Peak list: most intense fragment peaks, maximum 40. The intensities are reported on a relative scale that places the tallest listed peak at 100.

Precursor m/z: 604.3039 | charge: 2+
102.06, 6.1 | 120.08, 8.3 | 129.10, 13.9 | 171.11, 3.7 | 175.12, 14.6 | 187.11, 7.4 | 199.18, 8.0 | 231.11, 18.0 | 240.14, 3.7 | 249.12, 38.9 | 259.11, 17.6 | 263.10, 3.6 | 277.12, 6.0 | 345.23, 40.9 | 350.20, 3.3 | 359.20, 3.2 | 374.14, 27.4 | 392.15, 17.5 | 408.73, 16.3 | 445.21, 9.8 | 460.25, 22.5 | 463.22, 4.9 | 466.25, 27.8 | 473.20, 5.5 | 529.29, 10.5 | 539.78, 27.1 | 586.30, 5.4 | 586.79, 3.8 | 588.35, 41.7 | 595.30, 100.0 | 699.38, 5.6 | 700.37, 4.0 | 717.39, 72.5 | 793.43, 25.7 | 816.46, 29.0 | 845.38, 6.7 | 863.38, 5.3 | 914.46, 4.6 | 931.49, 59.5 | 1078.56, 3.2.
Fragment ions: y1 +R 175.12 | y3 +GI 345.23 | y4 +D 460.25 | y5 +K 588.35 | y6 +E 717.39 | y6^2+ 359.20 | y7 +V 816.46 | y7^2+ 408.73 | y8 +D 931.49 | y8^2+ 466.25 | y9 +F 1078.56 | y9^2+ 539.78 | b2 +EF 277.12 | b3 +D 392.15 | b7 863.38 | y6-H2O 699.38 | y6-NH3 700.37 | y6-H2O^2+ 350.20 | y8-NH3 914.46 | b2-H2O 259.11 | b3-H2O 374.14 | b4-H2O 473.20 | b7-H2O 845.38 | a1 102.06 | a2 249.12 | prec-H2O^2+ 595.30 | int. GI 171.11 | int. FD 263.10 | immonium F 120.08
Candidates:
  EFDVEKDGIR (confidence 99%)
Modified residues: none
Formula: C52H82N14O19
Monoisotopic mass: 1206.5881 Da
Share of listed intensity explained: 85%
Bonds covered: 8 of 9
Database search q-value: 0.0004
From protein: AAA domain-containing protein (SAMN02745219_02353, A0A1M6IJX8)
Location: 131-140
Order not shown by the fragments: G8-I9

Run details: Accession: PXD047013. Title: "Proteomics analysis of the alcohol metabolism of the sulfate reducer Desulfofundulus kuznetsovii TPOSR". Organism: Desulfofundulus sp. TPOSR. Experimental condition: strain: TPOSR (DSM 110707); genome: GCF_011393055.1; material: cells; treatment: methanol (20 mM) as electron donor; time: mid-exponential phase. Digestion enzyme: trypsin. These are HCD spectra acquired on Orbitrap Exploris 480.